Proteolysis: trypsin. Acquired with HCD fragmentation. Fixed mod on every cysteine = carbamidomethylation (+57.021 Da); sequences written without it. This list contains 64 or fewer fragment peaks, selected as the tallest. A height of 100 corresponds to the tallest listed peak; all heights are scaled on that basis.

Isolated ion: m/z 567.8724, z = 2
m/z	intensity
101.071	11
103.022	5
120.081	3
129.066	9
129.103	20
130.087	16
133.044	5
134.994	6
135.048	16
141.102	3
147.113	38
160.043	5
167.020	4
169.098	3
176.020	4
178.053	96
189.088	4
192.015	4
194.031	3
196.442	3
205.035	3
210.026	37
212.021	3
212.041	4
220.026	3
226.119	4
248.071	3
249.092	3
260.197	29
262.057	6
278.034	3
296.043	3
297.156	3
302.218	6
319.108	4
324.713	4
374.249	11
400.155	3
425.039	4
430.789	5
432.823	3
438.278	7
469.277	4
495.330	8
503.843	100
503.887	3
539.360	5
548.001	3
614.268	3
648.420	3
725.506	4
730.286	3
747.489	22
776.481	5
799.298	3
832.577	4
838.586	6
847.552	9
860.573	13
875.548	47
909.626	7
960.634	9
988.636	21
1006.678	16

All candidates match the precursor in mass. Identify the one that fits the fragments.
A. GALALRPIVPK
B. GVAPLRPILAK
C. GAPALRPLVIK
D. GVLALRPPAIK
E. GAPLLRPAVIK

C
Match counts for b and y ions: 6 for A, 4 for B, 15 for C, 6 for D and 12 for E.

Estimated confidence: confident, 99%
Assignments: y1 at 147.11 | y2 at 260.20 | y6 at 725.51 | y7 at 838.59 | y8 at 909.63 | y9 at 1006.68 | y9^2+ at 503.84 | y10^2+ at 539.36 | b2 at 129.07 | b3 at 226.12 | b4 at 297.16 | b8 at 776.48 | b9 at 875.55 | b9^2+ at 438.28 | b10 at 988.64 | y1-18 at 129.10 | y1-17 at 130.09 | y9-17^2+ at 495.33 | a2 at 101.07 | a9 at 847.55 | a10 at 960.63 | internal AP-28 at 141.10 | internal AP at 169.10 | internal PALRPL at 648.42